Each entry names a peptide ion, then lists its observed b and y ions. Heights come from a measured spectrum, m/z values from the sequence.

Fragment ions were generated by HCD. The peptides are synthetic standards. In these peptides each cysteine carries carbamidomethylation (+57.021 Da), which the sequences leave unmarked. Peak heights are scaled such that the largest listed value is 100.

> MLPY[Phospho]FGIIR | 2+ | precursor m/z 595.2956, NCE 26
245.132  5% = b2,
473.233  100% = y7^2+,
529.775  3% = y8^2+,
605.377  2% = y5,
848.407  1% = y6,
945.459  24% = y7

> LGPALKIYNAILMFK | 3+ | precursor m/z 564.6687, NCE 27
147.113  8% = y1,
171.113  17% = b2,
294.181  8% = y2,
339.203  8% = b4,
425.222  6% = y3,
452.287  2% = b5,
521.308  17% = b10^2+,
538.306  27% = y4,
620.860  8% = y10^2+,
651.390  19% = y5,
677.402  17% = y11^2+,
693.466  2% = b7,
712.920  21% = y12^2+,
722.427  10% = y6,
761.447  58% = y13^2+,
789.957  100% = y14^2+,
836.470  10% = y7,
999.533  8% = y8,
1041.609  2% = b10,
1112.617  10% = y9,
1240.712  2% = y10

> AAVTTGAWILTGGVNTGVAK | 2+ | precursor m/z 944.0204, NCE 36
143.081  23% = b2,
147.113  14% = y1,
218.150  36% = y2,
242.150  30% = b3,
317.218  12% = y3,
343.198  19% = b4,
374.240  44% = y4,
444.245  5% = b5,
475.287  51% = y5,
501.267  18% = b6,
572.304  38% = b7,
589.330  68% = y6,
688.399  16% = y7,
745.420  27% = y8,
758.383  16% = b8,
802.442  68% = y9,
871.467  9% = b9,
903.489  80% = y10,
1016.573  100% = y11,
1129.658  47% = y12,
1298.710  5% = b14,
1315.737  22% = y13,
1386.774  6% = y14,
1443.795  7% = y15,
1544.843  4% = y16

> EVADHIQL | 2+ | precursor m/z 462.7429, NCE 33
132.102  81% = y1,
229.118  19% = b2,
260.160  12% = y2,
373.245  7% = y3,
510.303  23% = y4,
552.241  19% = b5,
625.330  19% = y5,
665.325  28% = b6,
696.367  100% = y6,
793.384  5% = b7,
795.436  7% = y7

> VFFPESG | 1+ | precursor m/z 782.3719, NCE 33
163.071  3% = y2,
247.144  35% = b2,
292.114  8% = y3,
389.167  100% = y4,
394.213  3% = b3,
491.265  2% = b4,
536.235  23% = y5